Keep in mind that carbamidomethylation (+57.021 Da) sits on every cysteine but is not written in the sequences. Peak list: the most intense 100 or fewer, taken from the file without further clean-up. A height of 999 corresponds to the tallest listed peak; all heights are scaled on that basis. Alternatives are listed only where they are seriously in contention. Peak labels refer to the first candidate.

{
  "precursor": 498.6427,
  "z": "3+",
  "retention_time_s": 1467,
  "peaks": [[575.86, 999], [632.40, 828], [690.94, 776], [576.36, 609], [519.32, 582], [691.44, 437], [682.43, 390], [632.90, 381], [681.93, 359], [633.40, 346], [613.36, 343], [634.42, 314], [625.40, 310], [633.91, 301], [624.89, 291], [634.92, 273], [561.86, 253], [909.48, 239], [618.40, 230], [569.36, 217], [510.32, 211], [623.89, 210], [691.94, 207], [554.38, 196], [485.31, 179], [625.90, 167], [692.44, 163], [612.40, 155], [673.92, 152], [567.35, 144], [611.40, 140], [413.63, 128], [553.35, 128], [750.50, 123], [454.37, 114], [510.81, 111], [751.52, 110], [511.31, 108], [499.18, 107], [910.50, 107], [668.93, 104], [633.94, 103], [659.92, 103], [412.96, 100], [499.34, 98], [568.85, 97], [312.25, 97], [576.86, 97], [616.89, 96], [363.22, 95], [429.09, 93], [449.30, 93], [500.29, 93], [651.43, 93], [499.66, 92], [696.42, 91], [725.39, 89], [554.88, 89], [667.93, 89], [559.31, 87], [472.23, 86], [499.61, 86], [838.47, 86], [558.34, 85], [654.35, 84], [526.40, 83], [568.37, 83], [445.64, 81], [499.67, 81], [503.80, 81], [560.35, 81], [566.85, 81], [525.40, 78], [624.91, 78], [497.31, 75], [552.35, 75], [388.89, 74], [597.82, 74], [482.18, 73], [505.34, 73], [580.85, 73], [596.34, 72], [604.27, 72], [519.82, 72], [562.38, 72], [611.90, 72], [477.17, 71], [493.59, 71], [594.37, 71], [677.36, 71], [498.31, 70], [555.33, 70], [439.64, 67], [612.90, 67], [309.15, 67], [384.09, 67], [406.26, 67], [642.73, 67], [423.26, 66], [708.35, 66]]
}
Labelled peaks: 505.34 [y9^2], 690.94 [y12^2 +NTR], 485.31 [b4], 613.36 [b5 +Q], 838.47 [b7 +PQ], 909.48 [b8 +A], 519.32 [b9^2 +K], 575.86 [b10^2 +I], 632.40 [b11^2 +I], 681.93 [b12^2 +V], 596.34 [b5-NH3], 910.50 [b8+i]
Candidate: INTRQPQAKIIVL
Confidence: near certain, 99%
Mods: none | Elemental formula: C67H120N20O18 | Precursor error: -1.8 ppm | Matched intensity: 28% | Backbone bonds with an ion: 9 of 12 | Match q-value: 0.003 | Protein match: Platelet-activating factor acetylhydrolase IB subunit alpha2 (PAFAH1B2, P68402) | Position in protein: 125-137 | Species: Homo sapiens | Order not shown by the fragments: N2-R4, P6-Q7

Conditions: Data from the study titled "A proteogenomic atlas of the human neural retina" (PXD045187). Sample source (organism): Homo sapiens. The sample: material: neural retina; clinical group: healthy (no visual impairment). The proteins underwent chymotrypsin digestion. Spectra from timsTOF Pro 2. Low-resolution MS/MS; allow 0.5 m/z on fragment masses.